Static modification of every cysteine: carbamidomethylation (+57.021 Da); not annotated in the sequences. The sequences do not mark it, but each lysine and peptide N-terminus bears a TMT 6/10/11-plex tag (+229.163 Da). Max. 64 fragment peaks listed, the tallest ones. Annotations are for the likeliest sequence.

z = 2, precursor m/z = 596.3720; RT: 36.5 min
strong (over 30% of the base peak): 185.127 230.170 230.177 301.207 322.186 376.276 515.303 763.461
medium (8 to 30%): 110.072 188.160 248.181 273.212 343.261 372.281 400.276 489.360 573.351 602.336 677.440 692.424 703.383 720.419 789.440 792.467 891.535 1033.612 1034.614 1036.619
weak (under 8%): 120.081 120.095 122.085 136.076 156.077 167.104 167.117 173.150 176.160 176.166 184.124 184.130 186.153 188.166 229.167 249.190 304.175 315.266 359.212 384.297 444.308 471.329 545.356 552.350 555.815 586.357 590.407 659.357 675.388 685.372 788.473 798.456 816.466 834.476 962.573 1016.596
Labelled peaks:
  376.28 y1
  489.36 y2
  590.41 y3
  677.44 y4
  792.47 y5
  891.54 y6
  301.21 b1
  400.28 b2
  515.30 b3
  602.34 b4
  703.38 b5
  816.47 b6
  685.37 b5-H2O
  798.46 b6-H2O
  273.21 a1
  372.28 a2
  675.39 a5
  788.47 a6
  230.17 tag ion
Putative peptide: AVDSTLK [99%]
Formula: C47[13C]8H96N10[15N]2O16 | Share of listed intensity explained: 43% | Cleavages seen: 6 of 6 | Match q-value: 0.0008 | From protein: Dual E2 ubiquitin-conjugating enzyme/E3 ubiquitin-protein ligase BIRC6 (BIRC6, Q9NR09) | Species: Homo sapiens

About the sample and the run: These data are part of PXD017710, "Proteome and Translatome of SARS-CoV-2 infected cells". Origin (species): Homo sapiens. Sample details: run type: fraction series; material: cells; fraction: 4. Proteins were digested with trypsin. Fragmentation: HCD; instrument: Q Exactive HF.